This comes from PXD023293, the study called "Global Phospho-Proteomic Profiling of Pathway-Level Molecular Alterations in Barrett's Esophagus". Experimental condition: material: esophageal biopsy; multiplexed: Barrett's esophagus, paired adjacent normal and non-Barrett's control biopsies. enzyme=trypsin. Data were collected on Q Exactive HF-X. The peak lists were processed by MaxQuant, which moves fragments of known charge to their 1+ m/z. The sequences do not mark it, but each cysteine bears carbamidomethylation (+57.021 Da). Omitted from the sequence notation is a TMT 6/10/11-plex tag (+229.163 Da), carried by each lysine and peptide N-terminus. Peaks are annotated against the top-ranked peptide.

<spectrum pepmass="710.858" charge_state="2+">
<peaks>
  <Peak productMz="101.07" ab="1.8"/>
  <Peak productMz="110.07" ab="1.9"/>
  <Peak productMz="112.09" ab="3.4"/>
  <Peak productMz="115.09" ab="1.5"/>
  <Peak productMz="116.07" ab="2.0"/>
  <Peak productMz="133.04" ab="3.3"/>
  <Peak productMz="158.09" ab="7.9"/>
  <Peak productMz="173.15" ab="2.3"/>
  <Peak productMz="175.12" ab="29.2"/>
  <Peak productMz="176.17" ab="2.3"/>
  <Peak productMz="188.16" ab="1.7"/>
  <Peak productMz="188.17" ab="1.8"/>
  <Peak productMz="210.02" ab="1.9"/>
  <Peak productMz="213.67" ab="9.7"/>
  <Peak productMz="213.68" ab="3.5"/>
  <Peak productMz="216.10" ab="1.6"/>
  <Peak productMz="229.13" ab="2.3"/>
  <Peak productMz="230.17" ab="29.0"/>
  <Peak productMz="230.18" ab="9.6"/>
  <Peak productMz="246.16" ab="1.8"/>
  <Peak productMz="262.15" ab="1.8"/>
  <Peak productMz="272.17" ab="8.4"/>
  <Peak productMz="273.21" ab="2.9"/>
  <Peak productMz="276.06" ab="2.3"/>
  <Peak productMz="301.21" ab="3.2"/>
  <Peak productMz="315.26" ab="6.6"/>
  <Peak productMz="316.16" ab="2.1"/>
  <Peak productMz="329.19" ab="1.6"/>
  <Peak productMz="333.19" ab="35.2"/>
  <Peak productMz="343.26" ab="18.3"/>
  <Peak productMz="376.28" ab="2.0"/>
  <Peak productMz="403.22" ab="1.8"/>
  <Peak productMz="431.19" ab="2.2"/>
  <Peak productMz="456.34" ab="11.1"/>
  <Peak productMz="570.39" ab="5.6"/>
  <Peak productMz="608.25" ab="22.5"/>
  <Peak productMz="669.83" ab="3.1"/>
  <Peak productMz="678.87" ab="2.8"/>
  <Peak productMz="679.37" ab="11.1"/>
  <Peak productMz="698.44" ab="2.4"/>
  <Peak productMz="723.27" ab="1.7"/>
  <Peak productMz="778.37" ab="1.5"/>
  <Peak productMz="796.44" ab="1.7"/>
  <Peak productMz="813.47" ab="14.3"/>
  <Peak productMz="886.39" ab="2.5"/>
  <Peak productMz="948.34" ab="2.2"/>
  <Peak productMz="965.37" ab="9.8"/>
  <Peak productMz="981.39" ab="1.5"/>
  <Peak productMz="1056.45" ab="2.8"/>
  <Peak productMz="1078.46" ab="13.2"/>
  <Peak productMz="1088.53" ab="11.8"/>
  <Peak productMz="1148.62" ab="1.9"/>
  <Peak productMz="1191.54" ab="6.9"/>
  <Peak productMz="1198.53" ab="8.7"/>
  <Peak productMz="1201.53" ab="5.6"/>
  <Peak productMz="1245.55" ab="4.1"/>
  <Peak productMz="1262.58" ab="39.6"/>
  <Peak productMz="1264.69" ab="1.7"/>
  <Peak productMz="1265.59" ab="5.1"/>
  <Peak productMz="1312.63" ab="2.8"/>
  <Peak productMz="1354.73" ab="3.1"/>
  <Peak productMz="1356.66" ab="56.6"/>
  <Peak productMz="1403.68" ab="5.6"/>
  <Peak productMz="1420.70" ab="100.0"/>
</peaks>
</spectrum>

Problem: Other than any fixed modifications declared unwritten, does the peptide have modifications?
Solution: The answer is yes: deamidation on N5.

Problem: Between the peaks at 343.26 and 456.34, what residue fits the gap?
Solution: The spacing of 113.08 matches leucine or isoleucine (L/I), whose residue mass is 113.08.

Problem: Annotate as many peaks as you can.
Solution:
  175.12 y1+ +R
  246.16 y2+ +A
  333.19 y3+ +S
  608.25 y5+ +CD
  723.27 y6+ +N(deam)
  965.37 y8+ +NQ
  1078.46 y9+ +I
  343.26 b1+ +L
  456.34 b2+ +I
  570.39 b3+ +N
  698.44 b4+ +Q
  813.47 b5+ +N(deam)
  1088.53 b7+ +CD
  158.09 y1-NH3+
  229.13 y2-NH3+
  316.16 y3-NH3+
  431.19 y4-NH3+
  948.34 y8-NH3+
  796.44 b5-NH3+
  315.26 a1+
  1420.70 prec+
  101.07 Q immonium
  112.09 R-NH3 immonium
  133.04 C(cam) immonium
  230.17 intact tag

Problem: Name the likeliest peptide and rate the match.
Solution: LINQN(deam)CDSAR - very strong, 99%

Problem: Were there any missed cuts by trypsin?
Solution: None.

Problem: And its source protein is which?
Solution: Insulin growth factor-like family member 1 (IGFL1, Q6UW32), residues 90 to 99.

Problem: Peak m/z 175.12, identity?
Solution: m/z 175.12 is y1+: the last residue (R), charge 1+.

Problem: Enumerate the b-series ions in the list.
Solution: b1, b2, b3, b4, b5 and b7.